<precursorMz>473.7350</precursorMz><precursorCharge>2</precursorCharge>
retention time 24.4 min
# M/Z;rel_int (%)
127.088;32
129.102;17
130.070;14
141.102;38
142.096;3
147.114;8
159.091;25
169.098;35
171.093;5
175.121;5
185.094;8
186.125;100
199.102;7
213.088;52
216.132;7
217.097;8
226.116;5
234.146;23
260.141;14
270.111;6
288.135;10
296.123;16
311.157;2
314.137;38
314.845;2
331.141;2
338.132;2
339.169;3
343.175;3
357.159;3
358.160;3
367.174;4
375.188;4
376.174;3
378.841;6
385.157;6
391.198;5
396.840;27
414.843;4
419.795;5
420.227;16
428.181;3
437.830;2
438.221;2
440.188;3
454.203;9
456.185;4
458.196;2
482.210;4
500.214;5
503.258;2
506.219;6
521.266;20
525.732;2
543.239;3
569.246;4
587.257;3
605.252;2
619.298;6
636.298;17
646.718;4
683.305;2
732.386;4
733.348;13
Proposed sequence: NVPDTWSK (99%)
Modified residues: none; Elemental formula: C42H63N11O14; Calculated monoisotopic mass: 945.4556 Da; Intensity explained: 44%; Backbone bonds with an ion: 6 of 7; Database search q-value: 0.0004; Protein's organism: Corynebacterium glutamicum; Neutral mass: 945.455 Da
Marked peaks: 186.125 [a2], 314.137 [internal PDT], 159.091 [Imm-W], 234.146 [y2], 521.266 [y4], 636.298 [y5], 129.102 [y1-H2O], 420.227 [y3], 296.123 [internal PDT-H2O], 733.348 [y6], 147.114 [y1], 216.132 [y2-H2O], 500.214 [internal PDTW], 367.174 [y6 2+], 503.258 [y4-H2O]

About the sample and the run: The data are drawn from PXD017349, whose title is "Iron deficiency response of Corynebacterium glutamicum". Sample source (organism): Corynebacterium glutamicum ATCC 13032. Peptides were produced with trypsin as the protease. Instrument used: TripleTOF 6600.